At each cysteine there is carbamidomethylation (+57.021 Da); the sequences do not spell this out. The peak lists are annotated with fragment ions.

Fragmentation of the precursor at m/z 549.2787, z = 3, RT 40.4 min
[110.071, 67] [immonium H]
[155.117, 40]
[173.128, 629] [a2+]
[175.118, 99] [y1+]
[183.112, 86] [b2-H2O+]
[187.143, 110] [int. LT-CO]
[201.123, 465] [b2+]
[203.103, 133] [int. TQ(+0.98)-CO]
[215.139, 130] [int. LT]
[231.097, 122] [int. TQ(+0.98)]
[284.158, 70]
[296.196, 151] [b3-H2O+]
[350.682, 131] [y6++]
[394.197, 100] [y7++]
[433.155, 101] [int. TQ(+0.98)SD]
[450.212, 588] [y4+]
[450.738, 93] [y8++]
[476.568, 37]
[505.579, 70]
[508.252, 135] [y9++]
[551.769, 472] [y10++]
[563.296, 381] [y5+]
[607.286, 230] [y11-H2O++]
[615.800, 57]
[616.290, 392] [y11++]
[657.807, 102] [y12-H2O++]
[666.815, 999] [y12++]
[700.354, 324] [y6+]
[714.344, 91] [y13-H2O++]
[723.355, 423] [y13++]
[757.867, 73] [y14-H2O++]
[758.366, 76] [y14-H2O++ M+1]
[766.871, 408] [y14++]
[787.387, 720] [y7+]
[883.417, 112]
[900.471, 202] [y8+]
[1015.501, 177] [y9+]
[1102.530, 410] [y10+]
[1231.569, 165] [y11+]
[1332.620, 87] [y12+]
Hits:
#1 LSLTQ(+0.98)SDISHIGSMR (confidence 99%)
Chemical formula: C68H116N20O25S | Theoretical neutral mass: 1644.8141 Da | Precursor error: +0.1 ppm | Explained intensity: 96% | Backbone bonds with an ion: 12 of 14 | From protein: Core histone macro-H2A.2 (MACROH2A2, Q9P0M6) | Location: 197-211 | Precursor neutral mass: 1644.814 Da | Residues the ladder does not order: G12-M14

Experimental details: Taxonomy: Homo sapiens. enzyme=trypsin. These are HCD spectra.